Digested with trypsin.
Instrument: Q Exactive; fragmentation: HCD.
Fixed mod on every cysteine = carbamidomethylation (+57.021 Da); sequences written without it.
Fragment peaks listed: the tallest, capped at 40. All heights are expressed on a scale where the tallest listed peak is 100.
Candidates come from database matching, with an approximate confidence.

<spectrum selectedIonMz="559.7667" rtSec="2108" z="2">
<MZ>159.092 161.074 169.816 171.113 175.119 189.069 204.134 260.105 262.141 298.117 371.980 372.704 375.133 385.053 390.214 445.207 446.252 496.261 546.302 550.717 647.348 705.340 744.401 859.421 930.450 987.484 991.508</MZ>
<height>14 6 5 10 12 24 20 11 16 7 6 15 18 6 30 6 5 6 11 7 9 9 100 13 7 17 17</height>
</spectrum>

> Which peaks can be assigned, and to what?
mz,ion
175.119,y1 +R
546.302,y5
647.348,y6 +T
744.401,y7 +P
372.704,y7(2+)
859.421,y8 +D
987.484,y10 +GA
189.069,b2 +MG
260.105,b3 +A
375.133,b4 +D
161.074,a2

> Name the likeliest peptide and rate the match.
MGADPTGQVSR (99%)

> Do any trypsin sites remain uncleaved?
There are none.